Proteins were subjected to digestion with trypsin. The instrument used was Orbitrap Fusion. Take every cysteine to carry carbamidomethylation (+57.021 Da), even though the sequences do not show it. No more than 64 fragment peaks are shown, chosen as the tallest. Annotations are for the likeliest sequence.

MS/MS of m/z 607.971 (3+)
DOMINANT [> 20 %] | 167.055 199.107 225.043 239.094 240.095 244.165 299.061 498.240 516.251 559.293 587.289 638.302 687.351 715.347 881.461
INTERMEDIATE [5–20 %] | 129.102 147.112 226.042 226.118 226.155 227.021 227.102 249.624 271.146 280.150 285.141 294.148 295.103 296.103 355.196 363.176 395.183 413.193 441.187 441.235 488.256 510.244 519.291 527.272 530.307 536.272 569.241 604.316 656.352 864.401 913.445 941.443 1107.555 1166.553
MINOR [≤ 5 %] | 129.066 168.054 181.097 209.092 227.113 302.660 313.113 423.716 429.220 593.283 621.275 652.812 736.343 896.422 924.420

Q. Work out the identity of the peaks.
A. y1 = 147.112; y2 = 244.165; y4 = 519.291; y5 = 656.352; y7 = 881.461; y7²⁺ = 441.235; y9 = 1107.555; b5 = 429.220; b6 = 516.251; b7 = 587.289; b7²⁺ = 294.148; b8 = 715.347; b10 = 941.443; b12 = 1166.553; y1-H2O = 129.102; y2-H2O = 226.155; y3-NH3 = 355.196; b2-NH3 = 227.113; b6-H2O = 498.240; b6-H2O²⁺ = 249.624; b7-H2O²⁺ = 285.141; b10-NH3 = 924.420; a6 = 488.256; a7 = 559.293; a8 = 687.351; a10 = 913.445; internal-GA = 129.066; internal-PE-CO = 199.107; internal-PE-H2O = 209.092; internal-QP = 226.118; internal-PE = 227.102; internal-PQH = 363.176; internal-QHF = 413.193; internal-PQHF = 510.244; internal-PQHFQ = 638.302; internal-PEPQHF = 736.343

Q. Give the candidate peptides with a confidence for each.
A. SRGAGSAQPEPQHFQPK
Conf.: 99%

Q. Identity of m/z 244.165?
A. m/z 244.165, ion y2, the last 2 residues (PK), charge 1+.

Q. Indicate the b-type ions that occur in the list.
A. b5, b6, b7, b8, b10 and b12.